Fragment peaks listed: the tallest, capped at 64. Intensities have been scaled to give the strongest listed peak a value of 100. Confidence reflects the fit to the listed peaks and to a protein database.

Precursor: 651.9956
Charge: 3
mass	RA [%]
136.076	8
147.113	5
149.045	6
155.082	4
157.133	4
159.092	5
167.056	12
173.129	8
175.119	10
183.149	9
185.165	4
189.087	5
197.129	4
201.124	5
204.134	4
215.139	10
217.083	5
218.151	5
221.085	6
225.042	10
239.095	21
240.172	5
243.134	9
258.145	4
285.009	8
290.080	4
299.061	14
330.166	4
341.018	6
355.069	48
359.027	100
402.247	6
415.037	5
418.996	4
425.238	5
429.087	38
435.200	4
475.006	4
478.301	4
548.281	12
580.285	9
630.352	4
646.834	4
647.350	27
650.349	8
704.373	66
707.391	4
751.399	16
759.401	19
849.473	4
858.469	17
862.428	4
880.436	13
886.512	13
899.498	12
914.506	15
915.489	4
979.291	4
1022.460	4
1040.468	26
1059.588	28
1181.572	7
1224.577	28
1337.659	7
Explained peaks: 147.113 [y1 +K], 218.151 [y2 +A], 478.301 [y4 +FL], 650.349 [y6 +GD], 751.399 [y7 +T], 880.436 [y8 +E], 1040.468 [y9 +C[Carbamidomethyl]], 435.200 [b3 +RYD], 548.281 [b4 +L], 647.350 [b5 +V], 704.373 [b6 +G], 914.506 [b8 +PI], 201.124 [y2-NH3], 862.428 [y8-H2O], 1022.460 [y9-H2O], 886.512 [a8], 136.076 [Y immonium]
Match: RYDLVGPIC[Carbamidomethyl]ETGDFLAK
Assignment confidence: confident, 99%
Lower-ranked matches: none
Elemental formula: C87H136N22O27S
Share of listed intensity explained: 30%
Bonds covered: 11 of 16
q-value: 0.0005
Measured neutral mass: 1952.965 Da
Residues the ladder does not order: R1-D3, P7-I8, G12-D13, F14-L15

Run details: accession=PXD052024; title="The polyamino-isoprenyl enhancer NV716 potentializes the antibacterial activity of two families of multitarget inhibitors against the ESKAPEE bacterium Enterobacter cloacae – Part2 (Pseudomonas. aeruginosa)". Sample from Pseudomonas aeruginosa BWHPSA046. Conditions of this sample: strain: PAO1; material: total cell lysate; extract: streptavidin enrichment of desthiobiotin-clicked proteins. The protease here was trypsin. The mass spectrometer was Q Exactive Plus. The peak lists were processed by MaxQuant, which moves fragments of known charge to their 1+ m/z.